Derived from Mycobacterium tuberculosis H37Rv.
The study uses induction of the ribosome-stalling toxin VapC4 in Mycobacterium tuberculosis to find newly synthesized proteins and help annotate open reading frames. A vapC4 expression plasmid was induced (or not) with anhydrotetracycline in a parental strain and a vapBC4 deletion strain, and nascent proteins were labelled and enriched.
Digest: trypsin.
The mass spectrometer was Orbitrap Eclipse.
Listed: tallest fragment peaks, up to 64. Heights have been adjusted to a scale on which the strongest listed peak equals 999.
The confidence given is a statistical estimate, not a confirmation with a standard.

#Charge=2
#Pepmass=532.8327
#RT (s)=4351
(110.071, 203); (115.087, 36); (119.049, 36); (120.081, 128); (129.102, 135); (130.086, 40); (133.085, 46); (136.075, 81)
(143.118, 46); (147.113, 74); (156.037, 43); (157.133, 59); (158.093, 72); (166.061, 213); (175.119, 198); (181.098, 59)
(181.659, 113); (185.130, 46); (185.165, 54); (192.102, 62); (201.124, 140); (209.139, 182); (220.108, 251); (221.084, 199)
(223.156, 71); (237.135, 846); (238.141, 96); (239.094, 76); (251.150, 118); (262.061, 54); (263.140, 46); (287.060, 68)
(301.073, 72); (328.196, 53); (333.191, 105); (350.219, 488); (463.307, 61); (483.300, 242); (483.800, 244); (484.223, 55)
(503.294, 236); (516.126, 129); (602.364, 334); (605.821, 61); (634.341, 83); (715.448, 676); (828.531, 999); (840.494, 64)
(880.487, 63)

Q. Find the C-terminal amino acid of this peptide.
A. Arginine [R].

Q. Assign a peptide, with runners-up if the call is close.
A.
1. VHLLVSALGR (99%)

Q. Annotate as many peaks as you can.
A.
828.531  y(8)
237.135  b(2)
715.448  y(7)
350.219  b(3)
602.364  y(6)
483.800  y(9)++ 13C
483.300  y(9)++
503.294  y(5)
110.071  immonium H
175.119  y(1)
209.139  a(2)
251.150  internal HL
158.093  y(1)-NH3
223.156  internal HL-CO
463.307  b(4)
157.133  internal AL-CO
328.196  y(3)-NH3
185.130  internal AL

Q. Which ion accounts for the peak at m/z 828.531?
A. Ion y(8) is the peak at m/z 828.531: the last 8 residues (LLVSALGR), charge 1+.

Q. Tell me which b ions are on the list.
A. b2, b3 and b4.